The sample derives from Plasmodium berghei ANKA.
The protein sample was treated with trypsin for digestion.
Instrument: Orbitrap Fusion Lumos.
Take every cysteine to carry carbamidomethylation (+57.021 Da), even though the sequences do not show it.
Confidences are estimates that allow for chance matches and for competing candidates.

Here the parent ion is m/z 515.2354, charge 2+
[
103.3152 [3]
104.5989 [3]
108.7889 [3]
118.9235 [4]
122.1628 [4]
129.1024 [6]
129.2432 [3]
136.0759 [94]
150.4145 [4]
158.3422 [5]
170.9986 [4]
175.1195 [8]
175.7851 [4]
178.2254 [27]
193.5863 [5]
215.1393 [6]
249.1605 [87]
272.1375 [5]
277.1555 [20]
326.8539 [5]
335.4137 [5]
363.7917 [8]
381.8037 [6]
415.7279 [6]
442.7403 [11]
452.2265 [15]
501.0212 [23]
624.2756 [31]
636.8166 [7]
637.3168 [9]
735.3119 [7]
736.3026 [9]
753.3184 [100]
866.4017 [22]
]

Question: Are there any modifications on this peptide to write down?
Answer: Negative.

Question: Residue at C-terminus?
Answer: Arginine, symbol R.

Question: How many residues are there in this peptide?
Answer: The peptide has 8 residues.

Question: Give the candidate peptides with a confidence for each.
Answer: YLEGDNYR [0.99]

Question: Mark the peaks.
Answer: immonium Y = 136.0759, y1 = 175.1195, a2 = 249.1605, b2 = 277.1555, y3 = 452.2265, y5 = 624.2756, y6-H2O = 735.3119, y6 = 753.3184, y7 = 866.4017

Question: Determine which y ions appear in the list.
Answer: y1, y3, y5, y6 and y7.